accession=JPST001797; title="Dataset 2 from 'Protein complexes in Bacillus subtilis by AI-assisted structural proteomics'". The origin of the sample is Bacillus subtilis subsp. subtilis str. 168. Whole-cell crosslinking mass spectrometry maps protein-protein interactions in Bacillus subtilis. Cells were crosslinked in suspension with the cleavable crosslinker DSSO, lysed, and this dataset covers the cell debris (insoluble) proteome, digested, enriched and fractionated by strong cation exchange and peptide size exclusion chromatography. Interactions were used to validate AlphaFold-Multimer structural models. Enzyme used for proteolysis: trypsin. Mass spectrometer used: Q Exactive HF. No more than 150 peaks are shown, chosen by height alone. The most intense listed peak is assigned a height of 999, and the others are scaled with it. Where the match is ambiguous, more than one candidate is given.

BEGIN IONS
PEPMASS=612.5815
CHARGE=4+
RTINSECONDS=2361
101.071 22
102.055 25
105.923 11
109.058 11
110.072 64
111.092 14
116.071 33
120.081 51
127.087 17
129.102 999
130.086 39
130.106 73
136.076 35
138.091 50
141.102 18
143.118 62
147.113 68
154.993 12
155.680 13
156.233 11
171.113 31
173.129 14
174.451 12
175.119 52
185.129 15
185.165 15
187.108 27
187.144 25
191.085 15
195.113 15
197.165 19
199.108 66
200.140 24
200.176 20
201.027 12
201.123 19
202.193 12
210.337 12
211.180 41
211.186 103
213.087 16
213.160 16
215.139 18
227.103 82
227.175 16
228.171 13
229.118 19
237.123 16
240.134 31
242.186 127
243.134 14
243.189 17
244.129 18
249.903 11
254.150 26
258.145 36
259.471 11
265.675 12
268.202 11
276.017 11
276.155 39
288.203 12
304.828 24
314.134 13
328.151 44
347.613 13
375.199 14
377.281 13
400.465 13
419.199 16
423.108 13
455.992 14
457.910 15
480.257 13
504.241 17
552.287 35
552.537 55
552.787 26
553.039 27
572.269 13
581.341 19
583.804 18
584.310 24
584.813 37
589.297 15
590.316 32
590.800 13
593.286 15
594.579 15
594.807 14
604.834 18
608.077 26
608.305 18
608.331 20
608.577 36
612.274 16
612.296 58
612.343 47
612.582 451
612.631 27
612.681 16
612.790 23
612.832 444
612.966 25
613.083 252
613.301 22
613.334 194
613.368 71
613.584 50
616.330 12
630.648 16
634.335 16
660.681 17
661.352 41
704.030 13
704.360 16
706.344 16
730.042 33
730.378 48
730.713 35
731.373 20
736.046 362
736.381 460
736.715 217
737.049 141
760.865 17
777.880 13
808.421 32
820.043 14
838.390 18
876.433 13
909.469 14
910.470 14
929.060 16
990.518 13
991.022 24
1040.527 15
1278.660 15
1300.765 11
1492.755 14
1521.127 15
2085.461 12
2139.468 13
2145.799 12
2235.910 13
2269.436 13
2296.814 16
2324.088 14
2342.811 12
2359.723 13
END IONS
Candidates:
#1 IKPETLKENLDKETFASQVEK, secure
Modified residues: none; Elemental formula: C108H179N27O37; Mass error: +0.6 ppm; Intensity explained: 52%; Source protein: Disulfide bond formation protein D (bdbD, O32218); Species: Bacillus subtilis; Measured neutral mass: 2446.297 Da
What each peak is: y1 (147.11), y2 (276.16), y5 (590.32), y6 (661.35), y7 (808.42), y8 (909.47), y10^2 (583.80), y17^2 (990.52), y17^3 (660.68), y19^3 (736.05), y19^4 (552.29), y20^4 (584.31), b2 (242.19), y1-H2O (129.10), y1-NH3 (130.09), y2-H2O (258.15), prec-H2O^4 (608.08), prec-NH3^4 (608.33), prec^4 (612.58), internal-PET (328.15), imm(Q) (101.07), imm(E) (102.06), imm(F) (120.08), y1-H2O+i (130.11), b2+i (243.19), y19^4+i (552.54), y19^4+2i (552.79), y19^4+3i (553.04), prec-NH3^4+i (608.58), y19^3+i (736.38), y19^3+2i (736.72), y19^3+3i (737.05), y8+i (910.47), y17^2+i (991.02)